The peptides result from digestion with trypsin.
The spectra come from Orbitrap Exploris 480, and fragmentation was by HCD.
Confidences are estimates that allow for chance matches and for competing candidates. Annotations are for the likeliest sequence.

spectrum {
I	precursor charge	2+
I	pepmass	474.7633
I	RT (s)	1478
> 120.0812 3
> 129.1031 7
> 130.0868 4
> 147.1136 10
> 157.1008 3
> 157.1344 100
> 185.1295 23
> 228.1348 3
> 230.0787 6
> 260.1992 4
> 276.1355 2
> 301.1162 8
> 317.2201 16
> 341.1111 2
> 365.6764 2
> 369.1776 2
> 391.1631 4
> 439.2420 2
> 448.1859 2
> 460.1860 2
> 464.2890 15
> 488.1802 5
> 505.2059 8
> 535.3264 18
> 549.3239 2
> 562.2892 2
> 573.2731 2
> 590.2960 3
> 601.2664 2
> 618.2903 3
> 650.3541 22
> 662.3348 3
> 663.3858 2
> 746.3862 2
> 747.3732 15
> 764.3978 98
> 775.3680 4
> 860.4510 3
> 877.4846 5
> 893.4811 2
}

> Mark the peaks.
y1 147.1136, y2 260.1992, y3 317.2201, y4 464.2890, y5 535.3264, y6 650.3541, y7 764.3978, y8 877.4846, y8²⁺ 439.2420, b2 185.1295, y1-H2O 129.1031, y1-NH3 130.0868, y7-H2O 746.3862, y7-NH3 747.3732, y8-NH3 860.4510, a2 157.1344, LN internal 228.1348, ND internal 230.0787, AFG internal 276.1355, NDA internal 301.1162, DAFG internal 391.1631, NDAF internal 448.1859, immonium F 120.0812

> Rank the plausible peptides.
ALNDAFGIK
Chance of being right: 0.99
Could also be: none close